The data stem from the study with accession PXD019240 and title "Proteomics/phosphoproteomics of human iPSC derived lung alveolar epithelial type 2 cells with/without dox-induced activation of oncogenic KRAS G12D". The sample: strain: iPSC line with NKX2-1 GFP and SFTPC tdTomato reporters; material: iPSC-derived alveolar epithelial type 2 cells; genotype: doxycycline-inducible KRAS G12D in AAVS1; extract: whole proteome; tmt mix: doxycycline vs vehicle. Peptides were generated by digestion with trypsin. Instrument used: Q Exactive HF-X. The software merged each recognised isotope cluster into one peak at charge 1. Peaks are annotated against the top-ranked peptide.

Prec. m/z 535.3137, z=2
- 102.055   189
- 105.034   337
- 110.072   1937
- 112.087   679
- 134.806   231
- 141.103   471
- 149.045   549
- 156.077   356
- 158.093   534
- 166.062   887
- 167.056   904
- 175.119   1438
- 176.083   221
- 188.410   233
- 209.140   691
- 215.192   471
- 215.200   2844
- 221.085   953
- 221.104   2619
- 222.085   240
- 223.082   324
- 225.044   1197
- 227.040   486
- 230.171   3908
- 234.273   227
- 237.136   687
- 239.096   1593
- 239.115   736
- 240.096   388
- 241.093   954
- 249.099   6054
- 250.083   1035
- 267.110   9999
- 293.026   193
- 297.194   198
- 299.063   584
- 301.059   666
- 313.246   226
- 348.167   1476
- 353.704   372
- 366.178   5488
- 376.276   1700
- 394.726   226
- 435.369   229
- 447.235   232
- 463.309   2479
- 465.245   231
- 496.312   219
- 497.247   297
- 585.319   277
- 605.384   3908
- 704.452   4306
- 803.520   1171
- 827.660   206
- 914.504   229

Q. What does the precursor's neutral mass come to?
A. Take the m/z, subtract 1.00728, multiply what remains by 2, and you get 1068.613 Da.

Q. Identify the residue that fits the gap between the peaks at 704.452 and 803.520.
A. It works out to 99.068, which fits valine (V) (residue mass 99.068).

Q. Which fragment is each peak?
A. 376.276: y1 +K[TMT6plex], 463.309: y2 +S, 605.384: y4 +AA, 704.452: y5 +V, 803.520: y6 +V, 267.110: b2 +EH, 366.178: b3 +V, 465.245: b4 +V, 249.099: b2-H2O, 348.167: b3-H2O, 447.235: b4-H2O, 102.055: a1, 239.115: a2, 209.140: int HV-CO, 237.136: int HV, 110.072: imm H, 230.171: whole tag

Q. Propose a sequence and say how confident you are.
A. EHVVAASK[TMT6plex]
Conf.: secure, 98%
Alternative assignments: n/a

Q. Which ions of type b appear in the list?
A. b2, b3 and b4.

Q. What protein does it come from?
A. Eukaryotic translation initiation factor 3 subunit C-like protein (EIF3CL, B5ME19), residues 736 to 743; number of other genes with the same peptide: 1.